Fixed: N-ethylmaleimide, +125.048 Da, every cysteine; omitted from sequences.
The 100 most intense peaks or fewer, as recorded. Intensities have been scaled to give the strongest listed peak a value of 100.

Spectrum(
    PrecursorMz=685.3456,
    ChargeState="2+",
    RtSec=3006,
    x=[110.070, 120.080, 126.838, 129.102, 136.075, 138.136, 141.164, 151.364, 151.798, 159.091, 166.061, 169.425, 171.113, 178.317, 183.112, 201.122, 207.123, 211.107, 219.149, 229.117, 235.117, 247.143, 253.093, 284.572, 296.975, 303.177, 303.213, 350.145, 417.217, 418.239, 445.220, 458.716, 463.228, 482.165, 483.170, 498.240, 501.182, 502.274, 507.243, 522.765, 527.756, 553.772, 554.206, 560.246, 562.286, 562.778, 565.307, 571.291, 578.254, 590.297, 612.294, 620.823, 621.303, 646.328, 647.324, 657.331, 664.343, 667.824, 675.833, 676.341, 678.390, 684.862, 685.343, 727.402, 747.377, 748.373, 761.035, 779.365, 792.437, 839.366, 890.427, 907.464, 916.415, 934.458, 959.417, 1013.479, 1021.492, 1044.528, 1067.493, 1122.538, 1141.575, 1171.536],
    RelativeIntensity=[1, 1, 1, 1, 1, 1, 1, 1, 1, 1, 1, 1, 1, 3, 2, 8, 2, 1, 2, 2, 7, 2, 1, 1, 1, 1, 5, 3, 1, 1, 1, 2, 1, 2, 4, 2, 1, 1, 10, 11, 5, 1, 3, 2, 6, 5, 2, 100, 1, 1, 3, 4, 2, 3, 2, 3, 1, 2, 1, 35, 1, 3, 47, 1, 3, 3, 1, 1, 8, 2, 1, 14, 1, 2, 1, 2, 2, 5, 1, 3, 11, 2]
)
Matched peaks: 110.070 [imm(H)], 120.080 [imm(F)], 129.102 [y1-H2O], 201.122 [a2], 207.123 [internal-PH-CO], 211.107 [b2-H2O], 229.117 [b2], 235.117 [internal-PH], 253.093 [internal-HD], 303.213 [y2], 350.145 [internal-PHD], 418.239 [y3], 445.220 [b4-H2O], 463.228 [b4], 522.765 [y8^2], 560.246 [b5-H2O], 562.286 [y9-H2O^2], 562.778 [y9-NH3^2], 565.307 [y4], 571.291 [y9^2], 578.254 [b5], 612.294 [b10^2], 620.823 [y10^2], 676.341 [prec-H2O^2], 678.390 [y5], 685.343 [prec^2], 792.437 [y6], 890.427 [y7-NH3], 907.464 [y7], 934.458 [b8-H2O], 1044.528 [y8], 1067.493 [b9], 1141.575 [y9]
Matches:
1. EVPHDNLFDRK 99%
Chemical formula: C60H92N18O19
Calculated monoisotopic mass: 1368.6786 Da
Precursor error: -1.4 ppm
Matched intensity: 77%
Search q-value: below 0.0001

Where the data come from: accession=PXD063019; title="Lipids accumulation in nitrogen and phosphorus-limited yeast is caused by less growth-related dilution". Species listed for the study: Yarrowia lipolytica and Rhodotorula toruloides. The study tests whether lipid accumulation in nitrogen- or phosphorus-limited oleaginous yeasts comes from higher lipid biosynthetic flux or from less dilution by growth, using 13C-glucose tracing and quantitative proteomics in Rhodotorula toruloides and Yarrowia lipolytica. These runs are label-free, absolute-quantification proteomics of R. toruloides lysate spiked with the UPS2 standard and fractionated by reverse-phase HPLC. Protein cleavage by trypsin. Fragment ions were generated by HCD.